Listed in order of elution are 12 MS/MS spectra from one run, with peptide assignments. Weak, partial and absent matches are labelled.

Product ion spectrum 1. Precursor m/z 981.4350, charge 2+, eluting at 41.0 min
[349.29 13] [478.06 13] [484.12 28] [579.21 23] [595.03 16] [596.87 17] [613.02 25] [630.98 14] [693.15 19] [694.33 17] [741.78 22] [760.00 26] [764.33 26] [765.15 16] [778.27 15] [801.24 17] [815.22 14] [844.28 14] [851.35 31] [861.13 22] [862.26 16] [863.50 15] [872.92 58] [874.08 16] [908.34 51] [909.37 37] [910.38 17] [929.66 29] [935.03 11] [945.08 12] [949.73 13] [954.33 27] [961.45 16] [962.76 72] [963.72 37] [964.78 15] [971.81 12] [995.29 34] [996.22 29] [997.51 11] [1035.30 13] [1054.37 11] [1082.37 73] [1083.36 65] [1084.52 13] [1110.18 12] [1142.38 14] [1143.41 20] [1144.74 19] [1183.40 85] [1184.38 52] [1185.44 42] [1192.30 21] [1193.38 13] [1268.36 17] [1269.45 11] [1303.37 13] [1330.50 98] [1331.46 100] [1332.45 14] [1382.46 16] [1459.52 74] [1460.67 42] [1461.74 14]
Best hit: SEN[Deamidated]GLEFTSSGSANTETTK picked at isotope +1, 0.90
PTMs: deamidation on N3
Backbone bonds with an ion: 13 of 18
Order not fixed by the main ion series: S1-E2, G4-L5, E16-K19
Assigned peaks: 1331.46 is y13 iso1, 1330.50 is y13, 1183.40 is y12, 1459.52 is y14, 1082.37 is y11, 872.92 is y17++, 1184.38 is y12 iso1, 908.34 is y9, 1460.67 is y14 iso1, 909.37 is y9 iso1, 995.29 is y10, 851.35 is y8, 484.12 is b5-H2O, 764.33 is y7, 579.21 is y5, 693.15 is y6, 1268.36 is b13, 765.15 is y7 iso1, 1382.46 is b14, 778.27 is b7, 815.22 is y16++, 1035.30 is b10-H2O, 478.06 is y4, 971.81 is prec-H2O++, 1269.45 is b13 iso1

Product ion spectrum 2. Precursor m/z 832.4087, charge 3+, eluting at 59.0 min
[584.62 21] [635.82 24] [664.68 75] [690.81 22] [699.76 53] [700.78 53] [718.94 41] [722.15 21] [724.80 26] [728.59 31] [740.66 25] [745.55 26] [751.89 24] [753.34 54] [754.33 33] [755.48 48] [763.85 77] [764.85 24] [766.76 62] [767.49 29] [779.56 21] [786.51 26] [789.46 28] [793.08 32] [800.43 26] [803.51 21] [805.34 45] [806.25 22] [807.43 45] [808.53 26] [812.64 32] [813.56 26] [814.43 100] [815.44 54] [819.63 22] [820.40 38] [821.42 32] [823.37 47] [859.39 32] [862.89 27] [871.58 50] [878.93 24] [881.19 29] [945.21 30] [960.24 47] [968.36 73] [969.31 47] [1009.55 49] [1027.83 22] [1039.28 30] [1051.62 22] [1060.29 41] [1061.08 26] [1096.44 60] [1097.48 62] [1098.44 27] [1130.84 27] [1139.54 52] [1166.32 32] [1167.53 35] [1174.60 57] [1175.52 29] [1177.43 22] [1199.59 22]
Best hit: LSELDDRADALQAGASQFETSAAK picked at isotope +1, 0.90
PTMs: none
Backbone bonds with an ion: 12 of 23
Order not fixed by the main ion series: L1-D9, A10-L11, S21-A23
Assigned peaks: 763.85 is b15++, 664.68 is b12++, 968.36 is y9, 1096.44 is y11, 1174.60 is b23++, 753.34 is y7, 699.76 is b13++, 871.58 is b17++, 1009.55 is b19++, 969.31 is y9 iso1, 807.43 is b16++, 1060.29 is b20++, 1167.53 is y12, 754.33 is y7 iso1, 728.59 is b14++, 1039.28 is y10, 945.21 is b18++, 881.19 is y8, 740.66 is y15++, 1199.59 is b11, 690.81 is b13-H2O++, 584.62 is y12++

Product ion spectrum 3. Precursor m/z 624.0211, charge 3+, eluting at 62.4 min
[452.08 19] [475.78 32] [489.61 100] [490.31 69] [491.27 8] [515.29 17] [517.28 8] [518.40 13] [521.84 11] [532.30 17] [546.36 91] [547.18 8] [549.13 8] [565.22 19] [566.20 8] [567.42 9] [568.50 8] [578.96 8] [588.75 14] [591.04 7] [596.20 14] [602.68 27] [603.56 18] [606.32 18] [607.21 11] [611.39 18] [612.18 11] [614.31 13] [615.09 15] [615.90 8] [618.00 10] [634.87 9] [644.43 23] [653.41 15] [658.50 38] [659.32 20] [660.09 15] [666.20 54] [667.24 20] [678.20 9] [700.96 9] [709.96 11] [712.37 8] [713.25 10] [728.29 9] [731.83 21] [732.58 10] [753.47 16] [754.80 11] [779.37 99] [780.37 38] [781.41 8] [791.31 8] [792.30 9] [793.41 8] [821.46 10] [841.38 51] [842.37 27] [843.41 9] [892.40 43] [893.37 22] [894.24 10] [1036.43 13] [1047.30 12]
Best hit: RQLLNCLHIITLYNR, 0.99
PTMs: none
Backbone bonds with an ion: 8 of 14
Order not fixed by the main ion series: R1-C6, N14-R15
Assigned peaks: 489.61 is b8++, 779.37 is y6, 546.36 is b9++, 666.20 is y5, 841.38 is b7, 892.40 is y7, 780.37 is y6 iso1, 842.37 is b7 iso1, 602.68 is b10++, 893.37 is y7 iso1, 667.24 is y5 iso1, 565.22 is y4, 452.08 is y3, 515.29 is y8++, 653.41 is b11++, 709.96 is b12++, 728.29 is b6, 566.20 is y4 iso1, 791.31 is b13++

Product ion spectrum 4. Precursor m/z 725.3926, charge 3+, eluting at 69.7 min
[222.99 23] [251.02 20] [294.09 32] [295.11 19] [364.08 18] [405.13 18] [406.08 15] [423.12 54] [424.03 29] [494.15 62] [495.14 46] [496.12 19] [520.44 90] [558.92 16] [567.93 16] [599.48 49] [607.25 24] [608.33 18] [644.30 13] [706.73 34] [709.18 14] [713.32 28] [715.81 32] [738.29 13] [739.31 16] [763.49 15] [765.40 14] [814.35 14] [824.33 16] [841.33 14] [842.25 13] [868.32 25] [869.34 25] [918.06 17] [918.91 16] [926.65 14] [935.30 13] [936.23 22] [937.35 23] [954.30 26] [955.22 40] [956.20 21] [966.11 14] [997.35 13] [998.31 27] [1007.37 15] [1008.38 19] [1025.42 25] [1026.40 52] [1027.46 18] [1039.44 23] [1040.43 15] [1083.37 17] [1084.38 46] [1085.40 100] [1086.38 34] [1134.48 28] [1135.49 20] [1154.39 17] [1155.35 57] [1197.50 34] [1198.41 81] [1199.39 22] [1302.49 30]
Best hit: KDFASVLTNASPQAVNLLER picked at isotope +1, 0.65
Assigned peaks: 520.44 is y9++, 599.48 is y11++, 1197.50 is y11, 715.81 is b14++, 1134.48 is b11, 1039.44 is y9, 1135.49 is b11 iso1, 558.92 is b11-H2O++, 567.93 is b11++, 763.49 is y14++, 1040.43 is y9 iso1, 765.40 is b15++, 926.65 is b18-H2O++, 814.35 is y7, 644.30 is y5

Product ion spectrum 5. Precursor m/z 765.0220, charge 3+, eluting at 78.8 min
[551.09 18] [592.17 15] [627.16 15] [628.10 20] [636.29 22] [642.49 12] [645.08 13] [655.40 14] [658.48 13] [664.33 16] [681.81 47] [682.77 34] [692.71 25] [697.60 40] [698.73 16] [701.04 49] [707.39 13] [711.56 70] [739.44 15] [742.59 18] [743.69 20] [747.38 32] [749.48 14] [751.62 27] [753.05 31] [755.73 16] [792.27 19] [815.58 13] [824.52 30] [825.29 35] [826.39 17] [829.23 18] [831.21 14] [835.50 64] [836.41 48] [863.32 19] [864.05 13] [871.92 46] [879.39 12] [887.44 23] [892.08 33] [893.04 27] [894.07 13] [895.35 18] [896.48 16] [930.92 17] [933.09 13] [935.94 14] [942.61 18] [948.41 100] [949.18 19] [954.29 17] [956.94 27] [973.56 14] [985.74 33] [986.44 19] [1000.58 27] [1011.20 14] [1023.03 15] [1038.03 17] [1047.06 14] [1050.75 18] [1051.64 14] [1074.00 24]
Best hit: AEGSSNVFSMFDQTQIQEFK, 0.85
PTMs: none
Backbone bonds with an ion: 10 of 19
Order not fixed by the main ion series: A1-E2, G3-V7, F8-S9, F11-Q13, T14-Q15
Assigned peaks: 701.04 is b13++, 871.92 is b16++, 825.29 is y13++, 751.62 is y12++ or b14++, 1000.58 is b18++, 1074.00 is b19++, 792.27 is b8 or y6, 551.09 is y4, 664.33 is y5, 1047.06 is y18++, 935.94 is b17++, 815.58 is b15++, 642.49 is y10++, 879.39 is b9

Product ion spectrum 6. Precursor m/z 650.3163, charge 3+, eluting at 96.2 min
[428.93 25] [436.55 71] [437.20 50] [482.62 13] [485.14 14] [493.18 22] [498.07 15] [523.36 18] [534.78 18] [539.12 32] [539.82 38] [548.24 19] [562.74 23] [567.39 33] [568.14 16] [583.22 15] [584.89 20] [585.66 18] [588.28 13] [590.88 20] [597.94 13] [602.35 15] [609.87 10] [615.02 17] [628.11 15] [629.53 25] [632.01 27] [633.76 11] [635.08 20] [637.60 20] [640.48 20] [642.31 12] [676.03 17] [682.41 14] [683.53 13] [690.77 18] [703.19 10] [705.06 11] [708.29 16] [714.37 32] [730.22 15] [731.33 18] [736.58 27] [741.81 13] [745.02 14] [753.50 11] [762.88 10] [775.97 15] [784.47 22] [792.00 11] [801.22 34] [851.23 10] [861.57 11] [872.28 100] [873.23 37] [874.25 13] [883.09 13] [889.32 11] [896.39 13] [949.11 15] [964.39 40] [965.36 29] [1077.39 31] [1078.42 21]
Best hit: LAMQEFMILPVGASS[Phospho]FK, 0.50 or LAMQEFMILPVGAS[Phospho]SFK, 0.45
Localization is not certain.
Assigned peaks (top candidate): 872.28 is y8, 436.55 is y8++, 964.39 is b8, 873.23 is y8 iso1, 539.12 is b9++, 1077.39 is b9, 965.36 is b8 iso1, 493.18 is y9++, 1078.42 is b9 iso1, 637.60 is b11++, 548.24 is y4, 676.03 is y6, 482.62 is b8++, 883.09 is y15++, 753.50 is y13++, 851.23 is b7, 703.19 is b6-NH3

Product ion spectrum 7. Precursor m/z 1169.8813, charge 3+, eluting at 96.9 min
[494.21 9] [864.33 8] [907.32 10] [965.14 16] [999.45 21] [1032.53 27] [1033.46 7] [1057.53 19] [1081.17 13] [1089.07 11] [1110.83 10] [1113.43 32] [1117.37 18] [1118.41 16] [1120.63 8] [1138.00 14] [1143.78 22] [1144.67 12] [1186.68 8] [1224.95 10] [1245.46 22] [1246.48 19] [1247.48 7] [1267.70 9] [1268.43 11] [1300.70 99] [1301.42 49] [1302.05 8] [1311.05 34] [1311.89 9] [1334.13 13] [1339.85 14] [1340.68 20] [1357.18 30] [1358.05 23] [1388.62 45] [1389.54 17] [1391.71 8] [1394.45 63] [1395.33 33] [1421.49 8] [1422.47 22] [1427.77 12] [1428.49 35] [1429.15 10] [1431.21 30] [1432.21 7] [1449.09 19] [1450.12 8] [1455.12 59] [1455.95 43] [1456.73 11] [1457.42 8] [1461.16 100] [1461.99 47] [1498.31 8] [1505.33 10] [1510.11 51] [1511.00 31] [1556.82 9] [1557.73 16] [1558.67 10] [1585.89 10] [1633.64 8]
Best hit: not identified

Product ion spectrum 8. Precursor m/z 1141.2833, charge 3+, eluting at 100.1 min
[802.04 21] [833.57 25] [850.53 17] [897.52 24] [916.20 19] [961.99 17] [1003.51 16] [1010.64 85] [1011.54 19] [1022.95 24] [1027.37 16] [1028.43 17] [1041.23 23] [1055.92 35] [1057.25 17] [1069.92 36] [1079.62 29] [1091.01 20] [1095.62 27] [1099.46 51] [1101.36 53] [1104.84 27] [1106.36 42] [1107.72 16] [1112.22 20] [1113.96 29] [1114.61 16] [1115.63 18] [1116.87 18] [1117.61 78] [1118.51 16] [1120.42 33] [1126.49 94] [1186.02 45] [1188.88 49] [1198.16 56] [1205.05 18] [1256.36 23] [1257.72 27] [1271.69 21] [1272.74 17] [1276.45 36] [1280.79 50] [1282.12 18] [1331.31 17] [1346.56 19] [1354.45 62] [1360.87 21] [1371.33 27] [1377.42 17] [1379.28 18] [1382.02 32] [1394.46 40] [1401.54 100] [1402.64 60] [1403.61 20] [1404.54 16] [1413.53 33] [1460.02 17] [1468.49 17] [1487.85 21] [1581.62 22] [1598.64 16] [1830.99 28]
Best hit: no peptide assigned

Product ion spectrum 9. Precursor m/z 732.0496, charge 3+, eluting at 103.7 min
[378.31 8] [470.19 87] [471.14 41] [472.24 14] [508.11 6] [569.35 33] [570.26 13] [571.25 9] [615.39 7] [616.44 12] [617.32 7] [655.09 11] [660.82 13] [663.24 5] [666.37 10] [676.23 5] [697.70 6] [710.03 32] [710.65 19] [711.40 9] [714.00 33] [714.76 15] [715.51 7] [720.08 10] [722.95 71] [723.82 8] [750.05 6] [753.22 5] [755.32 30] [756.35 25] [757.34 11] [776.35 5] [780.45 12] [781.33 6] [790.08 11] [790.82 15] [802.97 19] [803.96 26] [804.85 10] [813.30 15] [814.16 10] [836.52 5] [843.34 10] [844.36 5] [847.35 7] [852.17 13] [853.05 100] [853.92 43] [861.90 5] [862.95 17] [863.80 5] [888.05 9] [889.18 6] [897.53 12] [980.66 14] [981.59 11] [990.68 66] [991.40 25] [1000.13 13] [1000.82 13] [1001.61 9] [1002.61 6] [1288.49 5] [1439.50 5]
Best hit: TLWTILDVTDQMWVPVVR with a sodium ion in place of a proton (+21.982 Da) (unlocalised), 0.90
Assigned peaks: 470.19 is y4, 990.68 is y16++, 569.35 is y5, 755.32 is y6, 862.95 is b14++, 813.30 is b13++, 790.82 is y13++, 570.26 is y5 iso1, 897.53 is y15++, 655.09 is b11++, 720.08 is b12++, 843.34 is b7, 378.31 is y6++, 847.35 is y14++, 615.39 is b5, 844.36 is b7 iso1, 1439.50 is b12, 676.23 is y11++

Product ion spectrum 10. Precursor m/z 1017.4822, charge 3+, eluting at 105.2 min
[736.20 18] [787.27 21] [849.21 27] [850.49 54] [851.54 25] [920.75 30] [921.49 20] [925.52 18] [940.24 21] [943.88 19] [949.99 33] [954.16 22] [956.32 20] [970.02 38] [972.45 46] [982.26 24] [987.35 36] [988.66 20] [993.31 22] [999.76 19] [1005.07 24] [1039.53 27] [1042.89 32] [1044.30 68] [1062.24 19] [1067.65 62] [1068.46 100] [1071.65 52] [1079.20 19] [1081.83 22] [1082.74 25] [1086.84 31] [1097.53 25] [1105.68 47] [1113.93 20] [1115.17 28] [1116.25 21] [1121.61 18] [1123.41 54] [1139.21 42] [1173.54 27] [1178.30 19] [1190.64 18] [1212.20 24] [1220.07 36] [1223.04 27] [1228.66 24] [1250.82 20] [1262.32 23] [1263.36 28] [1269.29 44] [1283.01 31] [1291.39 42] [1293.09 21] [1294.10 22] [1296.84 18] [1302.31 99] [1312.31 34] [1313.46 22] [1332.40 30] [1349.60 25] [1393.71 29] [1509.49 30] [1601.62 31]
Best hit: NEELDAMMKEASGPINFTVFLTMFGEK picked at isotope +1, 0.35
Assigned peaks: 1071.65 is y9, 972.45 is y8, 1220.07 is b22++, 1283.01 is y23++, 1173.54 is b10-H2O, 1039.53 is b19++, 1349.60 is b12

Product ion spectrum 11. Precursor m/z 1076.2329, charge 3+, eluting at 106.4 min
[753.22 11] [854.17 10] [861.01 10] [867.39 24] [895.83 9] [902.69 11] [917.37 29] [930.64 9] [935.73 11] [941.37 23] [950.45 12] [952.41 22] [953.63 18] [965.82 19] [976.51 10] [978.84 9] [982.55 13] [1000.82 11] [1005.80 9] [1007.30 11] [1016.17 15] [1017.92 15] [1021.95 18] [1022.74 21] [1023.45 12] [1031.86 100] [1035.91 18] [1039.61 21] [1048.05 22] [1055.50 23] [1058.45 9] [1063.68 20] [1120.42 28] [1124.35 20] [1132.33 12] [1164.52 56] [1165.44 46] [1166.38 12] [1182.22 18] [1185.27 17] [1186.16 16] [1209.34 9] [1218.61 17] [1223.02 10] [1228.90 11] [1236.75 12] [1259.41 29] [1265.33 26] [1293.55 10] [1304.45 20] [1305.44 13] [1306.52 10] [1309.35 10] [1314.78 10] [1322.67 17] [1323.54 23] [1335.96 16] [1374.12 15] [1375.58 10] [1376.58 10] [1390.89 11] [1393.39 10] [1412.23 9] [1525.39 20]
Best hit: SIEVLKEYDVMLLAEVAGTPPFEITWFK picked at isotope +1, 0.85
PTMs: none
Backbone bonds with an ion: 4 of 27
Order not fixed by the main ion series: S1-E15, V16-A17, G18-T19, P20-I24, T25-K28
Assigned peaks: 1031.86 is b19++, 1164.52 is y9, 1165.44 is y9 iso1, 867.39 is b15++, 1323.54 is b24++, 952.41 is b17++ or y7-H2O, 1322.67 is y11

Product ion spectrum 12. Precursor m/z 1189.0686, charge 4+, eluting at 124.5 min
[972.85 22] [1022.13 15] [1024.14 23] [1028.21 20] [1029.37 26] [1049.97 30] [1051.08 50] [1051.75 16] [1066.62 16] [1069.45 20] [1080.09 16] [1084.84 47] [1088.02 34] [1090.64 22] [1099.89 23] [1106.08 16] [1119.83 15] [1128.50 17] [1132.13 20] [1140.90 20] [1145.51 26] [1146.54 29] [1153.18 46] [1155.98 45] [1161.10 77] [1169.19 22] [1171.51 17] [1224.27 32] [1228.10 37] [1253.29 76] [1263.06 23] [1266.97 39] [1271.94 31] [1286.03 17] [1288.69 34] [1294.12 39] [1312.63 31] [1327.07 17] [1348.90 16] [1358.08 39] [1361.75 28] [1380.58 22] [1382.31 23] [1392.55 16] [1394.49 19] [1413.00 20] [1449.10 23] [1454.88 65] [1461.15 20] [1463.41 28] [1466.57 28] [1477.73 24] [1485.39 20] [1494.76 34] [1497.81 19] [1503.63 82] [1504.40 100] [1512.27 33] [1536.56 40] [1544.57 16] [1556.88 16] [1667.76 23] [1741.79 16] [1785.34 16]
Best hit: unassigned

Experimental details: Digestion was done with trypsin. Fragmentation type: CID. The fragment scans are low resolution (about ±0.5 m/z).